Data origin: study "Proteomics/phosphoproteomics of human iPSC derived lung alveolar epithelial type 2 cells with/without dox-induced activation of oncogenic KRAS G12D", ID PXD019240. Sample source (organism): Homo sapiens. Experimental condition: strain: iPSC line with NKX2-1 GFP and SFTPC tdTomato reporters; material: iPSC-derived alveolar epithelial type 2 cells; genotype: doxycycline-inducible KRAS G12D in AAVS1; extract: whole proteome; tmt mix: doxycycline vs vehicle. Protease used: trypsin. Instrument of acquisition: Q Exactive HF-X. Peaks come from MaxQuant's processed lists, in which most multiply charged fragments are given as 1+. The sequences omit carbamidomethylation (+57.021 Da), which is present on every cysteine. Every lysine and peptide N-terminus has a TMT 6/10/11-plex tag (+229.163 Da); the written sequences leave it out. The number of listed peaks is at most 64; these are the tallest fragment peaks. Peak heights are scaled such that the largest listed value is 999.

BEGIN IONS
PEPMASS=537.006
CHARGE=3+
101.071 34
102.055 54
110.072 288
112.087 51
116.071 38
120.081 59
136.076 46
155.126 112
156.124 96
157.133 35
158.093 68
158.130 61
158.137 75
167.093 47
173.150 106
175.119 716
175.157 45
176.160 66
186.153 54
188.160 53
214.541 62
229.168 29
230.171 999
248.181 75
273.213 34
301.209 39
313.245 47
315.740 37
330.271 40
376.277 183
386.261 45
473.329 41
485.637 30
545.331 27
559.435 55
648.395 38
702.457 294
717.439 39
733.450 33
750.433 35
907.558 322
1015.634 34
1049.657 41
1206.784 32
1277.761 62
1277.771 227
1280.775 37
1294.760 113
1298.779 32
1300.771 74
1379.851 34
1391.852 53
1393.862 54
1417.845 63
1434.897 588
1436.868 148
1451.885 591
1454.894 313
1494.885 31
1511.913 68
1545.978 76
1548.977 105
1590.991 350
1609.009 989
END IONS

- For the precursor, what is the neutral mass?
  Computed: 1607.996 Da. Method: (m/z − 1.00728) × 3.

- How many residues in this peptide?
  Residue count: 7.

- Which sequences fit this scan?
  KDFKIDR (high)

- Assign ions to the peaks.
  intact tag 230.171
prec 1609.009
y1 175.119
b6 1434.897
y5 907.558
b2 702.457
y1-17 158.093
immonium F 120.081
a1 559.435
immonium R-17 112.087
internal DFKI 733.450
b4 1206.784

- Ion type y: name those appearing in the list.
  y1 and y5.